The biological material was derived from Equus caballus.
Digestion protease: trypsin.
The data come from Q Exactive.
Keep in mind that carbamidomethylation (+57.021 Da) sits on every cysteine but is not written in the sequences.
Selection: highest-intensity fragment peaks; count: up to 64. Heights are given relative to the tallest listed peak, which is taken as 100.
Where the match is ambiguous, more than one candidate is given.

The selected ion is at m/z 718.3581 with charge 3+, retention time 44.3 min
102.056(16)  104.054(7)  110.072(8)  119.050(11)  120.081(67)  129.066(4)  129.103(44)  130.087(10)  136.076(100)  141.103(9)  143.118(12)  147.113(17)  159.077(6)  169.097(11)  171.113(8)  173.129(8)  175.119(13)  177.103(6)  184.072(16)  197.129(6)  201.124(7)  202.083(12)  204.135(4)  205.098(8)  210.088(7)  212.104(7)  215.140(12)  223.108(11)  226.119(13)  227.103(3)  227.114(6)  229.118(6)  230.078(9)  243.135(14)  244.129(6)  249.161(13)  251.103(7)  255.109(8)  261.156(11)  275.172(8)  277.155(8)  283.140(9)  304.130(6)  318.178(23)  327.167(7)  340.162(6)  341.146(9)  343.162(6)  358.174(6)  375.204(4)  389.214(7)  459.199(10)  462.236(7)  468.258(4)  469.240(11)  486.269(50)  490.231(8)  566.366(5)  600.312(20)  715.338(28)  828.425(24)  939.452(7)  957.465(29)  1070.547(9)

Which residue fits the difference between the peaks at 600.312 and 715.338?
Taking the difference yields 115.026, in agreement with aspartate (D), residue mass 115.027.

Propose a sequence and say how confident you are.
{"GGSAGFVSGLSYLELDNPAGNK": "99%"}

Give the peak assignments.
102.056 -> imm(E); 120.081 -> imm(F); 129.066 -> internal AG; 129.103 -> y(1)-H2O; 130.087 -> y(1)-NH3; 136.076 -> imm(Y); 141.103 -> internal PA-CO; 143.118 -> internal GL-CO; 147.113 -> y(1); 159.077 -> internal SA; 169.097 -> internal PA; 171.113 -> internal GL; 173.129 -> internal LS-CO; 177.103 -> internal GF-CO; 184.072 -> b(3)-H2O; 201.124 -> internal LS; 202.083 -> b(3); 205.098 -> internal GF; 212.104 -> internal NP; 215.140 -> internal LE-CO; 223.108 -> internal SY-CO; 226.119 -> internal PAG; 229.118 -> internal LD; 230.078 -> internal DN; 243.135 -> internal LE; 244.129 -> y(2)-NH3; 249.161 -> internal YL-CO; 251.103 -> internal SY; 255.109 -> b(4)-H2O; 261.156 -> y(2); 277.155 -> internal YL; 283.140 -> internal NPA; 318.178 -> y(3); 340.162 -> internal NPAG; 343.162 -> internal LDN; 358.174 -> y(7)²⁺; 375.204 -> internal AGFV; 389.214 -> y(4); 459.199 -> b(6)-H2O; 469.240 -> y(5)-NH3; 486.269 -> y(5); 600.312 -> y(6); 715.338 -> y(7); 828.425 -> y(8); 939.452 -> y(9)-H2O; 957.465 -> y(9); 1070.547 -> y(10)